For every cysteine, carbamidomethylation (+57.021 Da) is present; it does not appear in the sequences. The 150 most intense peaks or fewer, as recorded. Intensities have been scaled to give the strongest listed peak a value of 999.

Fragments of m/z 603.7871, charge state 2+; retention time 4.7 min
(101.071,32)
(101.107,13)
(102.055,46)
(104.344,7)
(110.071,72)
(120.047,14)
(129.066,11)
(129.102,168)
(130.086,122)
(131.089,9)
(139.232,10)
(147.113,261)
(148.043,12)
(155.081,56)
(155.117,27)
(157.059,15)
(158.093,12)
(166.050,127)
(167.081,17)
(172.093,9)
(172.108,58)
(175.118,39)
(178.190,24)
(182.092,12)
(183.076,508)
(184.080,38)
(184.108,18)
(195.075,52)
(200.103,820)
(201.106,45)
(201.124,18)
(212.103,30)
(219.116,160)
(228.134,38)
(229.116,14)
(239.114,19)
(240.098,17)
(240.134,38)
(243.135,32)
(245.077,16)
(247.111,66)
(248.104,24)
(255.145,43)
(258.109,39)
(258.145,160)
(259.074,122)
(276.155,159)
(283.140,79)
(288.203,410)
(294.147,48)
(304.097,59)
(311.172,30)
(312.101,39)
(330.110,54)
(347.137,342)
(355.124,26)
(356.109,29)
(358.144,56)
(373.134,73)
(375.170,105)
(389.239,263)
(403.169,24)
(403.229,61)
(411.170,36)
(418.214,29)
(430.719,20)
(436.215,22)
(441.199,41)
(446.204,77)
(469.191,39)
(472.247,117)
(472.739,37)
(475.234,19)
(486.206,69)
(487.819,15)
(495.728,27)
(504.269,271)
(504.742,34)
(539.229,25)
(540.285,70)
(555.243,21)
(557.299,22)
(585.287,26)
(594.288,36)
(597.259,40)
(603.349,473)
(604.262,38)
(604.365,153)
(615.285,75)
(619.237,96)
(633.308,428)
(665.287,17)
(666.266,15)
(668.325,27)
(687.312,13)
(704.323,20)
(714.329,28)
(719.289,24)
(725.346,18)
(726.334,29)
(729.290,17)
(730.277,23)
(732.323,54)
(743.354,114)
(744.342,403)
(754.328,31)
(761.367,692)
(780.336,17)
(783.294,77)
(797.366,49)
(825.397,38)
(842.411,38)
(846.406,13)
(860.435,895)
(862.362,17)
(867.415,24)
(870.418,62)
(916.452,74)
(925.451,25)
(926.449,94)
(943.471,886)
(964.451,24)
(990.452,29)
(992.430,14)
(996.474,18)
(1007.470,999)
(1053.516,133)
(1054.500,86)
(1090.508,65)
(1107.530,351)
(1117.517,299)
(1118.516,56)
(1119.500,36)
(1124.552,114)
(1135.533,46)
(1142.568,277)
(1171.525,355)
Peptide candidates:
1) AQM[+15.9949]VQEDLEK (0.99)
Formula: C49H83N13O20S
Explained intensity: 63%
Backbone bonds with an ion: 9 of 9
Measured neutral mass: 1205.560 Da
Fragment annotation: 101.071 -> imm Q; 101.107 -> imm K; 102.055 -> imm E; 129.102 -> y(1)-18; 130.086 -> y(1)-17; 131.089 -> y(1)-17 M+1; 147.113 -> y(1); 172.108 -> a(2); 182.092 -> b(2)-18; 183.076 -> b(2)-17; 184.080 -> b(2)-17 M+1; 200.103 -> b(2); 201.106 -> b(2) M+1; 201.124 -> int DL-28; 219.116 -> int M[+15.9949]V-28; 228.134 -> int VQ; 229.116 -> int DL; 240.098 -> int QE-18; 243.135 -> int LE; 245.077 -> int ED; 247.111 -> int M[+15.9949]V; 258.109 -> int QE; 258.145 -> y(2)-18; 276.155 -> y(2); 283.140 -> b(3)-64; 330.110 -> b(3)-17; 347.137 -> b(3); 355.124 -> int QED-18; 373.134 -> int QED; 375.170 -> int QM[+15.9949]V; 389.239 -> y(3); 418.214 -> a(4); 430.719 -> y(7)^2; 446.204 -> b(4); 495.728 -> y(8)-17^2; 504.269 -> y(4); 633.308 -> y(5); 743.354 -> y(6)-18; 744.342 -> y(6)-17; 761.367 -> y(6); 860.435 -> y(7); 867.415 -> b(8)-64; 943.471 -> y(8)-64; 990.452 -> y(8)-17; 1007.470 -> y(8); 1117.517 -> y(9)-18; 1118.516 -> y(9)-18 M+1; 1135.533 -> y(9)

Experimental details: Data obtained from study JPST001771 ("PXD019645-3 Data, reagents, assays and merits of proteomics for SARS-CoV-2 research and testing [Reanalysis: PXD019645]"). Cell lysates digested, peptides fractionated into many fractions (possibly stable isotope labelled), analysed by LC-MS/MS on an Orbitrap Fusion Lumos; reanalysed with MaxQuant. Experimental condition: material: cells. The proteins underwent trypsin digestion. Spectra were acquired on Orbitrap Fusion Lumos.